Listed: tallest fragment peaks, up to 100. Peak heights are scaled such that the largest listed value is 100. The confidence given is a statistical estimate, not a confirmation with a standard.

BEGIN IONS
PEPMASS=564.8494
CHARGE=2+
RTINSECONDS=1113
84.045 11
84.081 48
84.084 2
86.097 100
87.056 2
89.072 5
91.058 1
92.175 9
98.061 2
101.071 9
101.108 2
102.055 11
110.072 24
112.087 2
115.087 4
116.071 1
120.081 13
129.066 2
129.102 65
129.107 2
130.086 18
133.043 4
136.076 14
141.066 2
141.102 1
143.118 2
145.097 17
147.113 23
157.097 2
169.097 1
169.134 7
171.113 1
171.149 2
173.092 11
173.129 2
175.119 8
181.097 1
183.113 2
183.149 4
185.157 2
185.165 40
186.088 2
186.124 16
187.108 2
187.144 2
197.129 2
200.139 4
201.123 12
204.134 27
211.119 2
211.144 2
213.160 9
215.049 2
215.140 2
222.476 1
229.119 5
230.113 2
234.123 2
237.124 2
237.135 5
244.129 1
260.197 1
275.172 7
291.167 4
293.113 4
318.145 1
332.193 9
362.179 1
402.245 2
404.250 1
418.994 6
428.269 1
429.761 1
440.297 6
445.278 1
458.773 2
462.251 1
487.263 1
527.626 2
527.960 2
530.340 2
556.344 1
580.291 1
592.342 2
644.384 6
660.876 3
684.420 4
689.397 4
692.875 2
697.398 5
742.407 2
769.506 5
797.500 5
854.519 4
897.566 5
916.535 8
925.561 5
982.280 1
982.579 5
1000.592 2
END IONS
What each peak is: y1 = 147.113 | y2 = 204.134 | y3 = 275.172 | y4 = 332.193 | y5 = 445.278 | y6 = 592.342 | y7 = 689.397 | y9 = 916.535 | y9^2 = 458.773 | b2 = 213.160 | b4 = 440.297 | b6 = 684.420 | b7 = 797.500 | b8 = 854.519 | b9 = 925.561 | b10 = 982.579 | y1-H2O = 129.102 | y1-NH3 = 130.086 | y2-H2O = 186.124 | y2-NH3 = 187.108 | a2 = 185.165 | a7 = 769.506 | a9 = 897.566 | int. GA-CO = 101.071 | int. GA = 129.066 | int. IG-CO = 143.118 | int. IG = 171.113 | int. GAG = 186.088 | imm(K-NH3) = 84.081 | imm(L/I) = 86.097 | imm(K) = 101.108 | imm(R-NH3) = 112.087 | imm(F) = 120.081
Peptide matches:
1. VIARPFIGAGK: firm, 99%
Calculated mass: 1127.6815 Da
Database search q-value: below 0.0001
Species: Aliivibrio salmonicida
Residues the ladder does not order: V1-I2, A3-R4

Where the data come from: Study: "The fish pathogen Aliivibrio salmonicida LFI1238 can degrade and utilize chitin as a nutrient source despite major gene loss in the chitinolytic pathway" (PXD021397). The biological material was derived from Aliivibrio salmonicida LFI1238. Sample details: strain: LFI1238; medium: minimal medium with 1% beta-chitin as sole carbon source; time: mid-exponential phase. Digestion of the proteins employed trypsin. Setup: Q Exactive, HCD.